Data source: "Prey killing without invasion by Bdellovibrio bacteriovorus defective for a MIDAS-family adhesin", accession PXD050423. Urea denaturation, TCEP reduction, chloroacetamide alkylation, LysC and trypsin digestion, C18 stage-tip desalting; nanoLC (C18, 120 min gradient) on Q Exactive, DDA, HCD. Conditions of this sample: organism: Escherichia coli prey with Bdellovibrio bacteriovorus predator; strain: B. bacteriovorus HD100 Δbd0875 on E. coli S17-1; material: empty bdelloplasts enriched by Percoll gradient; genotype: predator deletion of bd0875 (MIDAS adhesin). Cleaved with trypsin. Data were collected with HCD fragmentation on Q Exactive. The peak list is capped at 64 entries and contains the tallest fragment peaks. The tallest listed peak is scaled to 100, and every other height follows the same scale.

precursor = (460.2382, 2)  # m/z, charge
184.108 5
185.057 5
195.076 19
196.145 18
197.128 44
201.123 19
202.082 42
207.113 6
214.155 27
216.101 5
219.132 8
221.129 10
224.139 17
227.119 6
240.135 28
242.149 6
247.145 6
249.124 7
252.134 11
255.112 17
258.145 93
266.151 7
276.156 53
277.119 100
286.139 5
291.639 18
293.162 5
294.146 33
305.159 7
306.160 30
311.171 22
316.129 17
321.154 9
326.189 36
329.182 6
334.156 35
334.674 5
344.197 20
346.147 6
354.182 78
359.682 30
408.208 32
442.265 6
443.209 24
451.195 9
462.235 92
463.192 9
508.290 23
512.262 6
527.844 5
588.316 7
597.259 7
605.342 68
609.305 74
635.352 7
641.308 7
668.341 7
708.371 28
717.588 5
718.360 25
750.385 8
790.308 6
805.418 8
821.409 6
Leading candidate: NPVFWEK (0.99)
Modifications: none
Chemical formula: C45H62N10O11
Monoisotopic mass: 918.4600 Da
Explained intensity: 33%
Bonds covered: 5 of 6
Order not shown by the fragments: E6-K7
Fragment annotation: 184.108: a2+, 195.076: b2-NH3+, 258.145: y2-H2O+, 276.156: y2+, 293.162: b3-H2O+, 294.146: b3-NH3+, 305.159: y4++, 311.171: b3+, 344.197: int. PVF, 462.235: y3+, 609.305: y4+, 708.371: y5+, 805.418: y6+